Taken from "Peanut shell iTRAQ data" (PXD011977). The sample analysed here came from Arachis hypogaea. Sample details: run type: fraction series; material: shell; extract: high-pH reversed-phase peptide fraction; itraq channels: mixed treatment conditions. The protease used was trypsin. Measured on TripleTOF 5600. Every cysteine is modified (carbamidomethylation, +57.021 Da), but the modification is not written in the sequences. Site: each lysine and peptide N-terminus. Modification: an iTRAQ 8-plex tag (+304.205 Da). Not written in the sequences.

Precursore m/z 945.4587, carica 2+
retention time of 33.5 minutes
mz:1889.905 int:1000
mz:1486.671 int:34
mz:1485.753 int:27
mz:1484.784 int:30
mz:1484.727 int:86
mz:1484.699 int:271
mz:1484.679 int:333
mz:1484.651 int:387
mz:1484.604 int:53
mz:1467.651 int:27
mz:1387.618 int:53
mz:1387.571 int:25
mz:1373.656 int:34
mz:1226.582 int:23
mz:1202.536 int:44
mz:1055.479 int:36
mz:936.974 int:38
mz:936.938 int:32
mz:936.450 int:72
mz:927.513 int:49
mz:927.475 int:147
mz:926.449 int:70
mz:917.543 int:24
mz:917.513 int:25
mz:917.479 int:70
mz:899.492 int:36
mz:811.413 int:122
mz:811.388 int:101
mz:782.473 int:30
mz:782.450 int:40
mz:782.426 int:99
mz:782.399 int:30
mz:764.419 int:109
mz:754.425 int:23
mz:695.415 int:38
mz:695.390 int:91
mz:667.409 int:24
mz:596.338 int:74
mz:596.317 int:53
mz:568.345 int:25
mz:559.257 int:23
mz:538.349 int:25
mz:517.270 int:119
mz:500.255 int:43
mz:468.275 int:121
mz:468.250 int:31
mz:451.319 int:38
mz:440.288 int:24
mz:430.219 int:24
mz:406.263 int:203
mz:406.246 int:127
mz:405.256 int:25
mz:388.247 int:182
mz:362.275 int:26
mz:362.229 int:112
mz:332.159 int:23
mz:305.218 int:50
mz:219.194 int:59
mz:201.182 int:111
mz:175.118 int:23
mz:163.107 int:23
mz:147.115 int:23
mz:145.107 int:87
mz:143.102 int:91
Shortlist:
1) TPGQFEDFFPASSR	near certain, 99%
PTMs: only the fixed ones
Chemical formula: C79[13C]7H124N21[15N]O26
Calculated mass: 1888.9262 Da
Error: -12.4 ppm
Backbone bonds with an ion: 9 of 13
Measured neutral mass: 1888.903 Da
Peptide ends: one end was not made by the enzyme
Fragment ions:
mz:1889.905 int:1000 "?"
mz:1486.671 int:34 "?"
mz:1485.753 int:27 "?"
mz:1484.784 int:30 "?"
mz:1484.727 int:86 "?"
mz:1484.699 int:271 "?"
mz:1484.679 int:333 "y13"
mz:1484.651 int:387 "?"
mz:1484.604 int:53 "?"
mz:1467.651 int:27 "y13-NH3"
mz:1387.618 int:53 "y12"
mz:1387.571 int:25 "?"
mz:1373.656 int:34 "b9"
mz:1226.582 int:23 "b8"
mz:1202.536 int:44 "y10"
mz:1055.479 int:36 "y9"
mz:936.974 int:38 "precursor-NH3(2+)"
mz:936.938 int:32 "?"
mz:936.450 int:72 "precursor-H2O(2+)"
mz:927.513 int:49 "?"
mz:927.475 int:147 "?"
mz:926.449 int:70 "y8"
mz:917.543 int:24 "?"
mz:917.513 int:25 "?"
mz:917.479 int:70 "?"
mz:899.492 int:36 "?"
mz:811.413 int:122 "y7"
mz:811.388 int:101 "?"
mz:782.473 int:30 "?"
mz:782.450 int:40 "?"
mz:782.426 int:99 "?"
mz:782.399 int:30 "?"
mz:764.419 int:109 "?"
mz:754.425 int:23 "?"
mz:695.415 int:38 "?"
mz:695.390 int:91 "?"
mz:667.409 int:24 "?"
mz:596.338 int:74 "?"
mz:596.317 int:53 "?"
mz:568.345 int:25 "?"
mz:559.257 int:23 "?"
mz:538.349 int:25 "?"
mz:517.270 int:119 "y5"
mz:500.255 int:43 "y5-NH3"
mz:468.275 int:121 "?"
mz:468.250 int:31 "?"
mz:451.319 int:38 "?"
mz:440.288 int:24 "?"
mz:430.219 int:24 "?"
mz:406.263 int:203 "b1"
mz:406.246 int:127 "?"
mz:405.256 int:25 "?"
mz:388.247 int:182 "?"
mz:362.275 int:26 "?"
mz:362.229 int:112 "?"
mz:332.159 int:23 "y3-NH3"
mz:305.218 int:50 "?"
mz:219.194 int:59 "?"
mz:201.182 int:111 "?"
mz:175.118 int:23 "y1"
mz:163.107 int:23 "?"
mz:147.115 int:23 "?"
mz:145.107 int:87 "?"
mz:143.102 int:91 "?"